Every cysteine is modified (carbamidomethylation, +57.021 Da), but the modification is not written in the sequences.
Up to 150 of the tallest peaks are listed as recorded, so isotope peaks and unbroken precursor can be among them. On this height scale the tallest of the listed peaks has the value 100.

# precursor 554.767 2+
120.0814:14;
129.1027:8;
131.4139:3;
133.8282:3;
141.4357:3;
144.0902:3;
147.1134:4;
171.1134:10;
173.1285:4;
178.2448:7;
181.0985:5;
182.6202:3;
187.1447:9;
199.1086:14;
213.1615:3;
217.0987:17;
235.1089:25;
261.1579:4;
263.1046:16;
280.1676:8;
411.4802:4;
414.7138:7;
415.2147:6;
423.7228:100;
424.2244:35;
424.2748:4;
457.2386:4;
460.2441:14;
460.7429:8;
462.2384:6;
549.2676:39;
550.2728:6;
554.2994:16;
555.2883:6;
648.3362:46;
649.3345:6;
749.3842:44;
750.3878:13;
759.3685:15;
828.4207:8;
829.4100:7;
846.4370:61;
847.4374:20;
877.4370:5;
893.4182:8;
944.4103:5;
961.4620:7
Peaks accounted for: y1 (147.1134); y2 (261.1579); y4 (462.2384); y5 (549.2676); y6 (648.3362); y7 (749.3842); y8 (846.4370); y8²⁺ (423.7228); y9 (961.4620); b2 (263.1046); y1-H2O (129.1027); y8-H2O (828.4207); y8-NH3 (829.4100); y8-H2O²⁺ (414.7138); b9-H2O (944.4103); a2 (235.1089); internal-PT-CO (171.1134); internal-PT-H2O (181.0985); internal-PT (199.1086); imm F (120.0814); y8-H2O²⁺ isotope (415.2147); y8²⁺ isotope (424.2244); y5 isotope (550.2728); y6 isotope (649.3345); y7 isotope (750.3878); y8 isotope (847.4374)
First choice: FDPTVSNSNK
Certainty: secure
Chemical formula: C47H73N13O18
Cleavages seen: 8 of 9
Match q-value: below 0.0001
Taxon: Caenorhabditis elegans
Neutral mass: 1107.519 Da
Order not fixed by the main ion series: N7-S8

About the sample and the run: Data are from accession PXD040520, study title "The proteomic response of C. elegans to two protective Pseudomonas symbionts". Organism(s): Caenorhabditis elegans. Conditions of this sample: material: whole body; genotype: wild type; treatment: Pseudomonas lurida MYb11; time: 12 h post L4 (young adult); medium: peptone-free medium plates. Digestion protease: trypsin. Precursors were fragmented using HCD; instrument: Orbitrap Fusion Lumos.